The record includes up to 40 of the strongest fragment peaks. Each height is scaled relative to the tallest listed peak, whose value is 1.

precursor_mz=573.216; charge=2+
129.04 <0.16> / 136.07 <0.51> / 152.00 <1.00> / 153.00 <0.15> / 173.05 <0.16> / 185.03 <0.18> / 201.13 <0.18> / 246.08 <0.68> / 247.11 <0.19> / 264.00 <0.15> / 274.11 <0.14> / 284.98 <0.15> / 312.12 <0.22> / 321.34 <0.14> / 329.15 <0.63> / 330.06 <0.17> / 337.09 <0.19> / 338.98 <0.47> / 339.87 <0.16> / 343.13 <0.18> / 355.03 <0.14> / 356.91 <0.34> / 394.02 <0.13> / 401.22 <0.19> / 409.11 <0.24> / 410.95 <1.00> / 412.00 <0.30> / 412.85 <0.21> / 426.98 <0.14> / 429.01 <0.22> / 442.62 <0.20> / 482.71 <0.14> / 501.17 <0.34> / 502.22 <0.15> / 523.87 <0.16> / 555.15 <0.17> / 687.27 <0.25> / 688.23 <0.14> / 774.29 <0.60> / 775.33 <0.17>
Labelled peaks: nothing assigned
Hits: unidentified

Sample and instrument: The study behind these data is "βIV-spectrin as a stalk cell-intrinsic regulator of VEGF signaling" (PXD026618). The origin of the sample is Mus musculus. Sample details: material: endothelial cells; extract: phosphopeptide enrichment, Fe-NTA. Mass spectrometer used: Orbitrap Fusion Lumos. The fragment scans are low resolution (about ±0.5 m/z).